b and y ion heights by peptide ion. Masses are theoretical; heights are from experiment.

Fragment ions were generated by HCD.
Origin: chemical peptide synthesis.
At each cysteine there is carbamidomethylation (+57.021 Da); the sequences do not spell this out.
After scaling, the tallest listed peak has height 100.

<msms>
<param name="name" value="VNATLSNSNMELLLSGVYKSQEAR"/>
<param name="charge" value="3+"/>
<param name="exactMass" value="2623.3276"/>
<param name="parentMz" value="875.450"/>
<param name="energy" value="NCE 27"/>
<masses>175.12 214.12 246.16 285.16 386.20 499.29 562.79 590.29 675.87 718.38 796.94 862.46 881.45 919.48 962.99 980.52 1020.01 1037.54 1063.53 1120.07 1124.57 1125.58 1170.60 1206.12 1237.65 1350.74 1463.82</masses>
<heights>10 36 7 26 14 7 2 10 5 10 5 5 14 10 21 2 31 14 100 48 26 12 31 19 21 10 5</heights>
<ann>"y1" "b2" "y2" "b3" "b4" "b5" "y10++" "y5" "y12++" "y6" "y14++" "y15++" "y7" "y16++" "y17++" "y8" "y18++" "y9" "y19++" "y20++" "y10" "b21++" "y21++" "y22++" "y11" "y12" "y13"</ann>
</msms>

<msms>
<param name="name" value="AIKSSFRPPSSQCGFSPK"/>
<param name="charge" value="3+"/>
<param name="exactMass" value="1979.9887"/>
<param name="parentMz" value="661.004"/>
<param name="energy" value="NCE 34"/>
<masses>147.11 185.13 244.17 331.20 400.26 535.29 536.30 596.28 674.33 695.32 747.86 752.37 790.46 791.38 834.89 869.42 898.94 910.41 955.48 1094.49 1191.55</masses>
<heights>9 6 39 13 3 3 1 6 3 4 7 2 1 25 100 1 48 1 2 2 11</heights>
<ann>"y1" "b2" "y2" "y3" "b4" "y5" "b10++" "y11++" "y12++" "y6" "y13++" "b14++" "b7" "y14++" "y15++" "b16++" "y16++" "y8" "y17++" "y10" "y11"</ann>
</msms>

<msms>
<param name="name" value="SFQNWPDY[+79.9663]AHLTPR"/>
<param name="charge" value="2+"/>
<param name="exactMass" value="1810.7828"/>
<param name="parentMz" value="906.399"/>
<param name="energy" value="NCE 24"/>
<masses>175.12 272.17 363.17 373.22 477.21 486.30 575.26 663.29 668.30 694.40 725.32 789.35 937.43 1149.51 1335.59 1449.63 1540.63</masses>
<heights>2 11 3 15 15 2 6 28 7 3 9 3 3 100 10 6 3</heights>
<ann>"y1" "y2" "b3" "y3" "b4" "y4" "y9++" "b5" "y10++" "y6" "y11++" "y12++" "y7" "y9" "y10" "y11" "b12"</ann>
</msms>

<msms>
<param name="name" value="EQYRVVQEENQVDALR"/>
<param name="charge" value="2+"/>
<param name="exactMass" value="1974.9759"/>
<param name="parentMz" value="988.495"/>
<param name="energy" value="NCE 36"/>
<masses>175.12 258.11 288.20 359.24 474.27 573.34 577.27 676.34 701.39 702.33 775.41 815.44 903.47 923.97 944.48 1032.51 1073.52 1161.55 1201.58 1275.60 1300.65 1399.72 1403.66 1617.75</masses>
<heights>47 21 4 100 9 5 16 4 3 4 12 19 12 33 17 12 15 13 20 4 26 18 4 28</heights>
<ann>"y1" "b2" "y2" "y3" "y4" "y5" "b4" "b5" "y6" "b11++" "b6" "y7" "b7" "y15++" "y8" "b8" "y9" "b9" "y10" "b10" "y11" "y12" "b11" "b13"</ann>
</msms>